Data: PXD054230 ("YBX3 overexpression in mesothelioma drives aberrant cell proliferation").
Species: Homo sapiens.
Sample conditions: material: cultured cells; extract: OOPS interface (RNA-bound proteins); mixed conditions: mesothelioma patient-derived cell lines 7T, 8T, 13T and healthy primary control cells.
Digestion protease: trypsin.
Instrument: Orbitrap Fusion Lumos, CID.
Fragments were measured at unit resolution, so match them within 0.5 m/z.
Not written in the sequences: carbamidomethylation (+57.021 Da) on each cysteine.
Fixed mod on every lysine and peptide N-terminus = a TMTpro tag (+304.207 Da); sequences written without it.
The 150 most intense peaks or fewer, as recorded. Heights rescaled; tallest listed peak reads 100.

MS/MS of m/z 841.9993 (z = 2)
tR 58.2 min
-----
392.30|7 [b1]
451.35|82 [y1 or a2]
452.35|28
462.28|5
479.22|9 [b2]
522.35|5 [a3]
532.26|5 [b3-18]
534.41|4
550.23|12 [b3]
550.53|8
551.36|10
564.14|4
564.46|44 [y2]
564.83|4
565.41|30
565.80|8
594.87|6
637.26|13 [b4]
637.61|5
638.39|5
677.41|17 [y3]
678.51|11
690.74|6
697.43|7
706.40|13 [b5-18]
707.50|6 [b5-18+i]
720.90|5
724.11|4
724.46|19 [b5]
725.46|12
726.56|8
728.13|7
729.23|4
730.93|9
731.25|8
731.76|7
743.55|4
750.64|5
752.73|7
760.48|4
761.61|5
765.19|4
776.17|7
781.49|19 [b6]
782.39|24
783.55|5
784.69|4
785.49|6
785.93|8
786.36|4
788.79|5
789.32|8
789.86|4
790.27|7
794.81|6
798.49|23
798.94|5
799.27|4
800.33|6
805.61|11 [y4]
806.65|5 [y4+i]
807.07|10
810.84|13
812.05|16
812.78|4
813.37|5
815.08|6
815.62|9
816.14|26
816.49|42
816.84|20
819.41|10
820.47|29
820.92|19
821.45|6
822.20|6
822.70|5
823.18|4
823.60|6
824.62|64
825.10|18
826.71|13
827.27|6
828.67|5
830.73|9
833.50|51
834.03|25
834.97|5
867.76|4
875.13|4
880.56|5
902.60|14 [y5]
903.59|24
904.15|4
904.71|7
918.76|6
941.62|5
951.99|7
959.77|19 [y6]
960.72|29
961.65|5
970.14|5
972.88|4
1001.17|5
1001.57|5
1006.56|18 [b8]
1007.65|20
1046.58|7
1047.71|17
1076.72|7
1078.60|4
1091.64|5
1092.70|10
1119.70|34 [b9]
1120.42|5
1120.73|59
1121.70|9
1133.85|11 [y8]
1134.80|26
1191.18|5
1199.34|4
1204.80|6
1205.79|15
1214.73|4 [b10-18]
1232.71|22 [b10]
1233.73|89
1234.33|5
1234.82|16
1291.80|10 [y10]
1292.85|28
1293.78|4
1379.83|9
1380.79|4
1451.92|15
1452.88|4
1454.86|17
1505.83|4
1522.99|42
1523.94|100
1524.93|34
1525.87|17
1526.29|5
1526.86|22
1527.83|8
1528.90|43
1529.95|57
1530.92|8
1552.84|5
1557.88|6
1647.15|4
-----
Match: SSASSGPQILK (firm)
Mods: only the fixed ones; Chemical formula: C61[13C]14H129N15[15N]4O23; Matched intensity: 19%; Source protein: Integrin alpha-5 (ITGA5, P08648); Taxon: Homo sapiens; Measured neutral mass: 1681.984 Da; Order not shown by the fragments: none